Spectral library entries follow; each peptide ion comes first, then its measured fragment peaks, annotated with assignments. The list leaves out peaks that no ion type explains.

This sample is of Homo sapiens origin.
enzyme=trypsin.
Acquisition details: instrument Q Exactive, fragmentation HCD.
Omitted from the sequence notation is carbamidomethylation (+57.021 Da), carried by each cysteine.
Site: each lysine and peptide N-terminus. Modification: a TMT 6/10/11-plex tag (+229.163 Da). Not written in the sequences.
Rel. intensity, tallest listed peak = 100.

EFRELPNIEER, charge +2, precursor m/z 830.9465
m_z: 158.092, i: 5, ion: y1-NH3+
m_z: 175.119, i: 49, ion: y1+
m_z: 212.103, i: 11, ion: int PN
m_z: 230.170, i: 29, ion: whole tag
m_z: 304.161, i: 65, ion: y2+
m_z: 331.217, i: 3, ion: a1+
m_z: 359.213, i: 16, ion: b1+
m_z: 478.283, i: 3, ion: a2+
m_z: 558.306, i: 12, ion: b7++
m_z: 651.842, i: 44, ion: y10++
m_z: 679.369, i: 16, ion: b9++
m_z: 743.890, i: 5, ion: b10++
m_z: 757.386, i: 15, ion: y6+
m_z: 774.397, i: 15, ion: b4-NH3+
m_z: 791.425, i: 12, ion: b4+
m_z: 821.937, i: 11, ion: parent-H2O++
m_z: 822.432, i: 100, ion: parent-NH3++
m_z: 870.469, i: 11, ion: y7+
m_z: 876.518, i: 5, ion: a5+
m_z: 887.484, i: 22, ion: b5-NH3+
m_z: 904.510, i: 5, ion: b5+
m_z: 981.506, i: 5, ion: y8-H2O+
m_z: 999.517, i: 12, ion: y8+
m_z: 1098.574, i: 5, ion: b7-NH3+
m_z: 1115.597, i: 10, ion: b7+
m_z: 1329.733, i: 16, ion: a9+
m_z: 1357.730, i: 17, ion: b9+
m_z: 1458.776, i: 15, ion: a10+
m_z: 1486.762, i: 13, ion: b10+
ID confidence: 99%

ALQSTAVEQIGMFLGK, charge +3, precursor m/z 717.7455
m_z: 120.081, i: 20, ion: imm. F
m_z: 171.113, i: 20, ion: int AV
m_z: 201.123, i: 5, ion: int VE-CO
m_z: 229.118, i: 11, ion: int VE
m_z: 230.170, i: 42, ion: whole tag
m_z: 240.098, i: 17, ion: int EQ-H2O
m_z: 258.109, i: 11, ion: int EQ
m_z: 299.171, i: 4, ion: int QIG
m_z: 301.208, i: 7, ion: b1+
m_z: 318.181, i: 4, ion: int FLG
m_z: 357.176, i: 4, ion: int VEQ
m_z: 376.276, i: 59, ion: y1+
m_z: 414.292, i: 12, ion: b2+
m_z: 433.297, i: 100, ion: y2+
m_z: 542.350, i: 20, ion: b3+
m_z: 546.381, i: 48, ion: y3+
m_z: 611.371, i: 5, ion: b4-H2O+
m_z: 629.382, i: 9, ion: b4+
m_z: 693.450, i: 32, ion: y4+
m_z: 702.434, i: 5, ion: a5+
m_z: 712.420, i: 18, ion: b5-H2O+
m_z: 730.430, i: 24, ion: b5+
m_z: 773.471, i: 5, ion: a6+
m_z: 783.457, i: 15, ion: b6-H2O+
m_z: 801.467, i: 80, ion: b6+
m_z: 824.490, i: 8, ion: y5+
m_z: 881.512, i: 33, ion: y6+
m_z: 900.534, i: 40, ion: b7+
m_z: 994.591, i: 6, ion: y7+
m_z: 1029.580, i: 30, ion: b8+
m_z: 1157.635, i: 17, ion: b9+
ID confidence: 99%

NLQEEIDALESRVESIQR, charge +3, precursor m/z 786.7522
m_z: 158.092, i: 5, ion: y1-NH3+
m_z: 175.119, i: 59, ion: y1+
m_z: 229.118, i: 5, ion: int ID
m_z: 230.170, i: 42, ion: whole tag
m_z: 242.149, i: 10, ion: int LQ
m_z: 258.108, i: 5, ion: int QE
m_z: 286.151, i: 12, ion: y2-NH3+
m_z: 303.178, i: 5, ion: y2+
m_z: 316.219, i: 5, ion: a1+
m_z: 344.213, i: 48, ion: b1+
m_z: 429.302, i: 18, ion: a2+
m_z: 457.297, i: 32, ion: b2+
m_z: 487.773, i: 39, ion: y8++
m_z: 503.295, i: 25, ion: y4+
m_z: 585.355, i: 38, ion: b3+
m_z: 632.335, i: 18, ion: y5+
m_z: 644.354, i: 100, ion: y11++
m_z: 686.403, i: 11, ion: a4+
m_z: 714.398, i: 37, ion: b4+
m_z: 731.406, i: 22, ion: y6+
m_z: 758.410, i: 11, ion: y13++
m_z: 780.752, i: 4, ion: parent-H2O+++
m_z: 781.079, i: 13, ion: parent-NH3+++
m_z: 814.422, i: 4, ion: b12++
m_z: 815.440, i: 5, ion: a5+
m_z: 826.417, i: 6, ion: b5-NH3+
m_z: 843.440, i: 54, ion: b5+
m_z: 928.480, i: 6, ion: b14++
m_z: 928.986, i: 11, ion: b14++ isotope
m_z: 942.967, i: 6, ion: y16-NH3++
m_z: 956.530, i: 5, ion: b6+
m_z: 957.519, i: 20, ion: y8-NH3+
m_z: 971.998, i: 5, ion: b15++
m_z: 1008.022, i: 11, ion: y17++
m_z: 1071.551, i: 52, ion: b7+
m_z: 1086.556, i: 21, ion: y9-NH3+
m_z: 1142.589, i: 21, ion: b8+
m_z: 1199.639, i: 6, ion: y10-NH3+
m_z: 1385.704, i: 14, ion: y12-NH3+
m_z: 2166.133, i: 5, ion: b17-H2O+
ID confidence: 99%